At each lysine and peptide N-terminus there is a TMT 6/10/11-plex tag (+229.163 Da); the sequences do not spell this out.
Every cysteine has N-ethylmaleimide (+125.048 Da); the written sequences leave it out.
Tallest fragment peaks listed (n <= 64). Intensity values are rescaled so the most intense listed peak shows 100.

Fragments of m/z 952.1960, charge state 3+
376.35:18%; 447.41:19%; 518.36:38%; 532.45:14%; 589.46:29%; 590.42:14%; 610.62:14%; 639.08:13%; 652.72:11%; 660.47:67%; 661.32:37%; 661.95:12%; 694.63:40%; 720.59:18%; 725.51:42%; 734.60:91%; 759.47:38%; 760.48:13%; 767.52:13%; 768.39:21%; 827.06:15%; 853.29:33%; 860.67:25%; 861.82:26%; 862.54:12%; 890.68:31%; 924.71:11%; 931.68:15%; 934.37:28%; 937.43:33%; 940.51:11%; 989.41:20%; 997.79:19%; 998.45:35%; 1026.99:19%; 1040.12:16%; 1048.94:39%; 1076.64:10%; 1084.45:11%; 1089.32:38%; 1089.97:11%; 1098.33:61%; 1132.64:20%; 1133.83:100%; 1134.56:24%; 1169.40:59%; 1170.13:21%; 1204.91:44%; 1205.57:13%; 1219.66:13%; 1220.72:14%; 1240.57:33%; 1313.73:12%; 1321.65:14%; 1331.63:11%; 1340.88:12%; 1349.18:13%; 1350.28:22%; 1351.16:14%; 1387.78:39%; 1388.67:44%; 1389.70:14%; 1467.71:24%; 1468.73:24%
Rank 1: SMKEEGVTFPSAGSQTVAAAAK (prob. 99%)
Mods: only the fixed ones
Elemental formula: C116[13C]12H211N28[15N]3O39S
Intensity explained: 64%
Bonds covered: 13 of 21
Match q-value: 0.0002
From protein: Signal transducing adapter molecule 2 (Stam2, O88811)
Order not shown by the fragments: S1-E5, G6-V7, P10-A12, S14-Q15
Explained peaks:
376.35  y1
447.41  y2
518.36  y3
532.45  b5++
589.46  y4
590.42  y4 M+1
610.62  b7++
660.47  y5
661.32  y5 M+1
694.63  y13++
734.60  b9++
759.47  y6
760.48  y6 M+1
768.39  y14++
860.67  y7
861.82  b12++
890.68  b13++
998.45  b15++
1048.94  b16++
1089.32  b17-H2O++
1098.33  b17++
1132.64  y10
1133.83  b18++
1169.40  b19++
1204.91  b20++
1219.66  b7
1240.57  b21++
1387.78  y13
1467.71  b9
1468.73  b9 M+1

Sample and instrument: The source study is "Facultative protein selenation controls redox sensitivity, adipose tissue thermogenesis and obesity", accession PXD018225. Origin (species): Mus musculus. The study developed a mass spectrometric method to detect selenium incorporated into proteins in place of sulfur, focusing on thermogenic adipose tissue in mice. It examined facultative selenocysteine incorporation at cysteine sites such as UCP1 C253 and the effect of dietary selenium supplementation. Cleaved with trypsin. Acquisition details: instrument LTQ Orbitrap Velos, fragmentation CID. The fragment scans are low resolution (about ±0.5 m/z).